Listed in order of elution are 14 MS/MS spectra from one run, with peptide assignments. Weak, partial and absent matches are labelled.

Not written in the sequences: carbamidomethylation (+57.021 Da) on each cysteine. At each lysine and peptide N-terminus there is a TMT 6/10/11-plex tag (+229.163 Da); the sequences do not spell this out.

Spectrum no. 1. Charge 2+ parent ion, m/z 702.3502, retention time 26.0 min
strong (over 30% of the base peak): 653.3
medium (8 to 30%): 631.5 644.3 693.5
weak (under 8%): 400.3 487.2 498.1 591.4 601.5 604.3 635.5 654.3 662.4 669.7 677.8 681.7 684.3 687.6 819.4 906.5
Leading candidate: TS[Phospho]SGGGGGTGK
Confidence: toss-up, 60%
Could also be: T[Phospho]SSGGGGGTGK [long shot, 30%]
From protein: ERC protein 2 (Erc2, Q6PH08)
Fragment ions for the first candidate: 400.3 = b2-98, 487.2 = b3-98, 591.4 = y4, 631.5 = y5-17, 653.3 = precursor-98^2, 693.5 = precursor-18^2, 906.5 = y9

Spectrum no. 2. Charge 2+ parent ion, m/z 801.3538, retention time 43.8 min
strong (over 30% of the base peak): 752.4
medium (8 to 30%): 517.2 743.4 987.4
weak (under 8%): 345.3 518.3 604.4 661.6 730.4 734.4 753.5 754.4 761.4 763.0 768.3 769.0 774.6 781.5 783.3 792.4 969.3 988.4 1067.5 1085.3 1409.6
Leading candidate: DGDSGS[Phospho]LGSPSASR
Confidence: long shot, 25%
Could also be: DGDS[Phospho]GSLGSPSASR [long shot, 25%]; DGDSGSLGSPS[Phospho]ASR [long shot, 15%]; DGDSGSLGS[Phospho]PSASR [long shot, 10%]
Fragment ions for the first candidate: 517.2 = b3 or y5, 730.4 = b6-98, 752.4 = precursor-98^2, 792.4 = precursor-18^2, 987.4 = b9-98 or y11-98

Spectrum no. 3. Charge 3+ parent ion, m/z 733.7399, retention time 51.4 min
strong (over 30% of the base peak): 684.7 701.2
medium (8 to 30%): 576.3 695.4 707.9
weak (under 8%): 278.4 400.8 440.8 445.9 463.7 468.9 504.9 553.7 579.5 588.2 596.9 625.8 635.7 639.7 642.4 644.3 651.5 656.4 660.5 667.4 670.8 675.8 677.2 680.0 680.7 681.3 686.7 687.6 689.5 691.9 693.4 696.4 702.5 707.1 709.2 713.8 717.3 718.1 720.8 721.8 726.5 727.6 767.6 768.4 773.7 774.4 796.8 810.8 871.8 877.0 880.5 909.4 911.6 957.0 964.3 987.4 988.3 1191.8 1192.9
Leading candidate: TRS[Phospho]PEQPGTKPPLPR
Confidence: very likely, 90%
Could also be: T[Phospho]RSPEQPGTKPPLPR [long shot, 5%]
Explained intensity: 34%
Backbone bonds with an ion: 4 of 14
From protein: Capping protein inhibiting regulator of actin like (Cracdl, E9Q3M9)
Fragment ions for the first candidate: 579.5 = y5, 660.5 = y10^2, 701.2 = precursor-98^3, 773.7 = y12^2, 964.3 = b14-98^2, 1191.8 = y9, 1192.9 = y9 M+1

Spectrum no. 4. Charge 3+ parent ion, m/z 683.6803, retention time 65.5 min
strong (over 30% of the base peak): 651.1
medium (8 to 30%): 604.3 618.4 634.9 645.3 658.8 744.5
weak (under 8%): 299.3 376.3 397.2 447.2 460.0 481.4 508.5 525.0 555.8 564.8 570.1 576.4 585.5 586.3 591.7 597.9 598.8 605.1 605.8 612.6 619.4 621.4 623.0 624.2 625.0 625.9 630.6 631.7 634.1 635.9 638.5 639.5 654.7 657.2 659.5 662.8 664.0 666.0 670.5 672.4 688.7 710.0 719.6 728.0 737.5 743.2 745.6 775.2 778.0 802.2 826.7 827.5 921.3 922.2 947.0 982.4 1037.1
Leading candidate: S[Phospho]PSEAKS[Phospho]PAEAK
Confidence: near certain, 98%
Explained intensity: 55%
Backbone bonds with an ion: 4 of 11
From protein: Neurofilament heavy polypeptide (Nefh, P19246)
Fragment ions: 397.2 = b1, 604.3 = b7-98^2, 634.9 = y7^2, 645.3 = b7-17^2, 651.1 = precursor-98^3, 670.5 = y8^2, 744.5 = y5, 745.6 = y5 M+1, 778.0 = y11-98^2

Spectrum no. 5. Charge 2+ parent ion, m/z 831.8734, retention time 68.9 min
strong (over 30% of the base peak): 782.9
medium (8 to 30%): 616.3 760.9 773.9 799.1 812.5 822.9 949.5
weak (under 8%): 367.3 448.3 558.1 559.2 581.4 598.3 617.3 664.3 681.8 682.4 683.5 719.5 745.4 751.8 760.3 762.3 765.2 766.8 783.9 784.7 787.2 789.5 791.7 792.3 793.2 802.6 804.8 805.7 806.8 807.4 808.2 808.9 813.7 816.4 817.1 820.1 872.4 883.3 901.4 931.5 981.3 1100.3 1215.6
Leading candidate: GYMTPTS[Phospho]PAGSER
Confidence: toss-up, 55%
Could also be: GYMT[Phospho]PTSPAGSER [toss-up, 40%]
From protein: Protein bassoon (Bsn, O88737)
Fragment ions for the first candidate: 581.4 = b3, 616.3 = y6, 617.3 = y6 M+1, 682.4 = b4, 683.5 = b4 M+1, 782.9 = precursor-98^2, 822.9 = precursor-18^2, 949.5 = b7-98

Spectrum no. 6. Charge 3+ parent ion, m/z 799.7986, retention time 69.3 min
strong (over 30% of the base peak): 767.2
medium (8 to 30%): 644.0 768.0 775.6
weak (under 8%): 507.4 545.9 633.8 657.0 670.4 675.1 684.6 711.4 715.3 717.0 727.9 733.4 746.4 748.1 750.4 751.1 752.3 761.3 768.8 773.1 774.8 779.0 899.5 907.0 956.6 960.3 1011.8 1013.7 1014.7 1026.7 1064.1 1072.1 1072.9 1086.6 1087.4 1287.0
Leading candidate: EEVKS[Phospho]PVKEEVK
Confidence: very likely, 90%
Explained intensity: 57%
Backbone bonds with an ion: 1 of 11
From protein: Neurofilament heavy polypeptide (Nefh, P19246)
Fragment ions: 644.0 = y7^2, 715.3 = y4-18, 767.2 = precursor-98^3, 1013.7 = b5-98

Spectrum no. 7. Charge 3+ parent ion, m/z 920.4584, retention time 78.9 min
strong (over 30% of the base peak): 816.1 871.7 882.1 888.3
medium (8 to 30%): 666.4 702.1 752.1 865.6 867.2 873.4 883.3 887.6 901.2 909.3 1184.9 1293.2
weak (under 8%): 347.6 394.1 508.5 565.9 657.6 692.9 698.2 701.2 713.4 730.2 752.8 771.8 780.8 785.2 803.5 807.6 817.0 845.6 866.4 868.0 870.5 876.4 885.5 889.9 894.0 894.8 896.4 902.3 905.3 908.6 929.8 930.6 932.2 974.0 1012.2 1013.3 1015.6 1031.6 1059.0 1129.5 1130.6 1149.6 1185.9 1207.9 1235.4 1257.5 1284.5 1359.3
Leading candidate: KAEGATLSNATGAVESTS[Phospho]QAGDR
Confidence: likely, 80%
Could also be: KAEGATLSNATGAVEST[Phospho]SQAGDR [long shot, 10%]; KAEGATLSNATGAVES[Phospho]TSQAGDR [long shot, 10%]
From protein: Protein kinase C and casein kinase substrate in neurons protein 1 (Pacsin1, Q61644)
Fragment ions for the first candidate: 666.4 = y14-98^2 or b9^2, 752.1 = b11^2, 816.1 = b13^2 or y16^2, 865.6 = b14^2, 883.3 = y8-18, 887.6 = precursor-98^3, 901.2 = y8, 902.3 = y8 M+1, 909.3 = y19-98^2, 932.2 = y9-98, 1012.2 = y9-18, 1013.3 = y9-17, 1257.5 = y12, 1293.2 = b22^2

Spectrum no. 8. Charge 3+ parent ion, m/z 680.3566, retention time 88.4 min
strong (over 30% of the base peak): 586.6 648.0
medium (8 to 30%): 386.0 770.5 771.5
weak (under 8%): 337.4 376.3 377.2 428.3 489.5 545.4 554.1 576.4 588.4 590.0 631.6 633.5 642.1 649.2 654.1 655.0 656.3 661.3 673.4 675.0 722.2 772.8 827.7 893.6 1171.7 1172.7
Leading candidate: RPNPCAYT[Phospho]PPSLK
Confidence: near certain, 98%
Explained intensity: 87%
Backbone bonds with an ion: 5 of 12
From protein: Protein phosphatase 1 regulatory subunit 1B (Ppp1r1b, Q60829)
Fragment ions: 337.4 = y4^2, 376.3 = y1, 386.0 = y5^2, 576.4 = y3, 586.6 = b8-98^2, 648.0 = precursor-98^3, 770.5 = y5, 771.5 = y5 M+1, 827.7 = y12^2, 1171.7 = b8-98, 1172.7 = b8-98 M+1

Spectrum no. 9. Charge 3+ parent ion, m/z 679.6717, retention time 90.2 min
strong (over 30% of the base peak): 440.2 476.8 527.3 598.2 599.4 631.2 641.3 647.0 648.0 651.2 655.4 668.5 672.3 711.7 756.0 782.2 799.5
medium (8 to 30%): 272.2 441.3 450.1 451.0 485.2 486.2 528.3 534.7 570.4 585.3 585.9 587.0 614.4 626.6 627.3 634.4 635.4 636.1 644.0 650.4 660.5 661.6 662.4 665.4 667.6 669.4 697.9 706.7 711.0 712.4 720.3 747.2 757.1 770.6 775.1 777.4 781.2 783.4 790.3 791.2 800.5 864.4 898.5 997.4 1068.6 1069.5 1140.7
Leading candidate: SVS[Phospho]PPGYAAQTAASPAPR
Confidence: very likely, 85%
Could also be: S[Phospho]VSPPGYAAQTAASPAPR [long shot, 10%]
Explained intensity: 37%
Backbone bonds with an ion: 9 of 17
From protein: Adenylate cyclase type 5 (Adcy5, P84309)
Fragment ions for the first candidate: 272.2 = y2, 440.2 = y4, 441.3 = y4 M+1, 485.2 = b3-98 or y10^2, 527.3 = y5, 528.3 = y5 M+1, 570.4 = b9^2, 585.3 = b10-98^2, 598.2 = y6, 631.2 = y13^2, 634.4 = b10^2, 636.1 = b11-98^2, 647.0 = precursor-98^3, 720.3 = b12^2, 756.0 = b13^2, 770.6 = y8, 777.4 = b5, 799.5 = b14^2, 898.5 = y9, 997.4 = b7, 1068.6 = b8, 1069.5 = b8 M+1

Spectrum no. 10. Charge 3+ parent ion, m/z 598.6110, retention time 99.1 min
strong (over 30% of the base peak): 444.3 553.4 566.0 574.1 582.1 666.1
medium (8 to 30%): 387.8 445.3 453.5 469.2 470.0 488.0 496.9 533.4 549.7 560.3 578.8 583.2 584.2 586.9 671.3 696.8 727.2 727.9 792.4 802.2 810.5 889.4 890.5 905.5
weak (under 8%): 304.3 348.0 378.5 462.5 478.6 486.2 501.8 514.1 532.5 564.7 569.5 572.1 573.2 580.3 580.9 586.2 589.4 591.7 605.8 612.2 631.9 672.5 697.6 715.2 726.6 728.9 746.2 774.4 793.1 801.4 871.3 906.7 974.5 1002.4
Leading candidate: SETGSTISMSS[Phospho]LER
Confidence: very likely, 85%
Explained intensity: 48%
Backbone bonds with an ion: 7 of 13
Fragment ions: 304.3 = y2, 444.3 = b7-18^2, 453.5 = b7^2, 486.2 = y4-98, 488.0 = b8-18^2, 496.9 = b8^2, 501.8 = y8^2, 553.4 = b9-18^2, 566.0 = precursor-98^3, 573.2 = y5-98, 584.2 = y4, 586.9 = y10-18^2, 605.8 = b10^2, 671.3 = y5, 672.5 = y5 M+1, 696.8 = b12-98^2, 774.4 = b6-18, 792.4 = b6, 802.2 = y6, 810.5 = b13^2, 889.4 = y7, 890.5 = y7 M+1, 905.5 = b7, 974.5 = b8-18, 1002.4 = y8

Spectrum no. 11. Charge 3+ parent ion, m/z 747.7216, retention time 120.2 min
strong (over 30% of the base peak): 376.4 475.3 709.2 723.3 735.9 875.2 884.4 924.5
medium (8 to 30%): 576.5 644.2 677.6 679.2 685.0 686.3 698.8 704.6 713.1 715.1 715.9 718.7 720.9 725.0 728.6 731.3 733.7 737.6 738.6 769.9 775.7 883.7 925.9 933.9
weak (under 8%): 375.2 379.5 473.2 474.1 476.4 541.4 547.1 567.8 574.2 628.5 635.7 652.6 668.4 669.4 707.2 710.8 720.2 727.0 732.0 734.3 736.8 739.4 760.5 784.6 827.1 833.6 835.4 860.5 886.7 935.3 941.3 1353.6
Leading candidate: GQGTASPGS[Phospho]VSDLAQTVK
Confidence: toss-up, 40%
Could also be: GQGTASPGSVS[Phospho]DLAQTVK [long shot, 35%]; GQGTAS[Phospho]PGSVSDLAQTVK [long shot, 25%]
From protein: Adenylate cyclase type 9 (Adcy9, P51830)
Fragment ions for the first candidate: 376.4 = y1, 475.3 = y2, 476.4 = y2 M+1, 576.5 = y3, 628.5 = b12-98^2, 644.2 = b5, 668.4 = b12-18^2, 677.6 = b12^2, 679.2 = y10^2, 685.0 = b13-98^2, 704.6 = y4, 715.1 = precursor-98^3, 720.9 = b14-98^2, 725.0 = b13-18^2, 731.3 = b6, 733.7 = b13^2, 760.5 = b14-18^2, 775.7 = y5, 784.6 = b15-98^2, 833.6 = b15^2, 875.2 = b16-18^2, 924.5 = b17-18^2, 933.9 = b17^2, 1353.6 = b12

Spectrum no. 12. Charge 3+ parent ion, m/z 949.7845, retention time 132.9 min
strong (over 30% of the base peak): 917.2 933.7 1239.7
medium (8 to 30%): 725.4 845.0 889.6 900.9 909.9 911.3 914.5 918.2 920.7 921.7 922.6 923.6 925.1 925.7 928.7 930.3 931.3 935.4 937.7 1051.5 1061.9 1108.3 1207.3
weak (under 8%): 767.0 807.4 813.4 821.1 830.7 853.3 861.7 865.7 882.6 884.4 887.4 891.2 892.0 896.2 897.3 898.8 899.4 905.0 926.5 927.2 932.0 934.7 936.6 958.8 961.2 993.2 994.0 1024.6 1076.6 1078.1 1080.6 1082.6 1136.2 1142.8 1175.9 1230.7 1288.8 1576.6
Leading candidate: ESTFLDEGPNEQEITPLQHT[Phospho]PR
Confidence: very likely, 90%
Explained intensity: 35%
Backbone bonds with an ion: 6 of 21
From protein: Microtubule-associated protein 1A (Map1a, Q9QYR6)
Fragment ions: 807.4 = b5, 900.9 = b14-18^2, 909.9 = b14^2, 914.5 = y16-98^2, 917.2 = precursor-98^3, 922.6 = b6, 923.6 = b6 M+1, 928.7 = y7, 1051.5 = b7, 1239.7 = b20-98^2, 1576.6 = b12

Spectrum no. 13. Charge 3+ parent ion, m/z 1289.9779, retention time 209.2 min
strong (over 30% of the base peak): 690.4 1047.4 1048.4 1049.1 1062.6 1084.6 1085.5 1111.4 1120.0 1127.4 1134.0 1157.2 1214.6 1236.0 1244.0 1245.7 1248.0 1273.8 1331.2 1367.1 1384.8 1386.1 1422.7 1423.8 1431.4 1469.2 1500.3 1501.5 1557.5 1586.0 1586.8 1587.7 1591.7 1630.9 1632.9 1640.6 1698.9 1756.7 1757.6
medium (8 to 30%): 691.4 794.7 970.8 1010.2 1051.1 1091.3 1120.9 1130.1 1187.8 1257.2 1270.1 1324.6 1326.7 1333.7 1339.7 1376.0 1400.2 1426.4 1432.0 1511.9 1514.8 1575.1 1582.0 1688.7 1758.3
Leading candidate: LQSTEFS[Phospho]PSGSEAGSPGLQIYPYEMLVVTNK
Confidence: toss-up, 45%
Could also be: LQS[Phospho]TEFSPSGSEAGSPGLQIYPYEMLVVTNK [long shot, 15%]; LQSTEFSPSGSEAGS[Phospho]PGLQIYPYEMLVVTNK [long shot, 10%]; LQST[Phospho]EFSPSGSEAGSPGLQIYPYEMLVVTNK [long shot, 10%]
Fragment ions for the first candidate: 690.4 = y4, 691.4 = y4 M+1, 970.8 = y14^2, 1047.4 = y16^2, 1091.3 = y17^2, 1120.0 = y18^2, 1422.7 = y10, 1586.0 = y11, 1586.8 = y11 M+1, 1698.9 = y12

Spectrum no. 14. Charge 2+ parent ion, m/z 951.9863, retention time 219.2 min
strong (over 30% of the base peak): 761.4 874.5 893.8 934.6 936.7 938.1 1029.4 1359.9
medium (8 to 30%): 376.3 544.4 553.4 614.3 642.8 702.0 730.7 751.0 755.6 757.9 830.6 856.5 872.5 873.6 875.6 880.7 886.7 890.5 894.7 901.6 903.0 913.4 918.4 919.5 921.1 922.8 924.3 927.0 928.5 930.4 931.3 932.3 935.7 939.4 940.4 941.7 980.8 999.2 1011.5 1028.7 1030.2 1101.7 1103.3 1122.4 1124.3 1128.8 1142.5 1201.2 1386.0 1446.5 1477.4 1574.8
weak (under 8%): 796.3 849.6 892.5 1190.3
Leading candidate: VLTAFLPDSSVSGTS[Phospho]L
Confidence: toss-up, 60%
Could also be: VLTAFLPDSSVSGT[Phospho]SL [long shot, 30%]; VLTAFLPDSSVS[Phospho]GTSL [long shot, 5%]
From protein: Protein furry homolog (Fry, E9Q8I9)
Fragment ions for the first candidate: 614.3 = b4, 761.4 = b5, 856.5 = b6-18, 874.5 = b6, 875.6 = b6 M+1, 903.0 = precursor-98^2, 932.3 = y9, 1029.4 = y10, 1030.2 = y10 M+1, 1142.5 = y11, 1359.9 = b11, 1574.8 = y15

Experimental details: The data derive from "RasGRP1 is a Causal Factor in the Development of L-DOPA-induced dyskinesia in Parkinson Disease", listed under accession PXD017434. Derived from Mus musculus. The study asks how striatal RasGRP1 contributes to L-DOPA-induced dyskinesia in a 6-hydroxydopamine lesioned mouse model of Parkinson disease. Striatum from wild type and RasGRP1 knockout mice treated with L-DOPA was analysed by TMT-labelled phosphoproteomics, with both genotypes multiplexed in each plex. Conditions of this sample: material: striatum; treatment: L-DOPA; extract: phosphopeptide enrichment (Fe-NTA). Enzyme used for proteolysis: trypsin. How were the spectra acquired? On Orbitrap Fusion, using CID. Fragments were measured at unit resolution, so match them within 0.5 m/z.